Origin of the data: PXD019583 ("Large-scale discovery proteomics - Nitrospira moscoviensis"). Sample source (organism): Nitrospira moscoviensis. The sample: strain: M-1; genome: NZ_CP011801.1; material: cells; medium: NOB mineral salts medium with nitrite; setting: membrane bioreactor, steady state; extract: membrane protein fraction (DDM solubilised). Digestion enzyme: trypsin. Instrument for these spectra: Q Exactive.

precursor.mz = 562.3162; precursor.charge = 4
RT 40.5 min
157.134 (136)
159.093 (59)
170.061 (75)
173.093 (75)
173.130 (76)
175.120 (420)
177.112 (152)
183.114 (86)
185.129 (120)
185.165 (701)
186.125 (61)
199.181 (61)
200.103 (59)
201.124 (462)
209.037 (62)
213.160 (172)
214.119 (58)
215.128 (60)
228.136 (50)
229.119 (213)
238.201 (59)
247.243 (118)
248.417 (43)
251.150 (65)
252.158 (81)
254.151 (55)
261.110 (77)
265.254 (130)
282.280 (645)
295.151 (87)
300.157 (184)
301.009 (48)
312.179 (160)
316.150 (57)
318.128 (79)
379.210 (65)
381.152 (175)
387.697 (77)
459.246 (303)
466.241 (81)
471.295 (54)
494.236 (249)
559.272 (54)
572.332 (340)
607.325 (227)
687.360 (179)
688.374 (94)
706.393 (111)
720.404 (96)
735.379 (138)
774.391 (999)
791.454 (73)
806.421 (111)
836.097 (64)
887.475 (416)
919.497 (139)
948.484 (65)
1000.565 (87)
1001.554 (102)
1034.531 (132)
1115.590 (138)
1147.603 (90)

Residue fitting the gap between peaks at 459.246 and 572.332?
The gap comes to 113.086. The residue that fits is leucine or isoleucine (L/I), residue mass 113.084.

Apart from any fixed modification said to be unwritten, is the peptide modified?
None.

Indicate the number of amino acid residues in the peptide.
19 residues in total.

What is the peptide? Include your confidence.
1. VLDQHLLQALDLLSDLFHR | almost certain

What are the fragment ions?
175.120 y(1) | 312.179 y(2) | 459.246 y(3) | 572.332 y(4) | 687.360 y(5) | 774.391 y(6) | 387.697 y(6)++ | 887.475 y(7) | 1000.565 y(8) | 1115.590 y(9) | 213.160 b(2) | 706.393 b(6) | 295.151 y(2)-NH3 | 688.374 b(6)-H2O | 1001.554 b(9)-NH3 | 185.165 a(2) | 157.134 int(AL-CO) | 173.130 int(LS-CO) | 183.114 int(LS-H2O) | 185.129 int(AL) | 200.103 int(QA) | 201.124 int(LS) | 229.119 int(LD) | 251.150 int(HL) | 300.157 int(ALD) | 316.150 int(LSD) | 379.210 int(QHL) | 381.152 int(DQH) | 494.236 int(LDQH)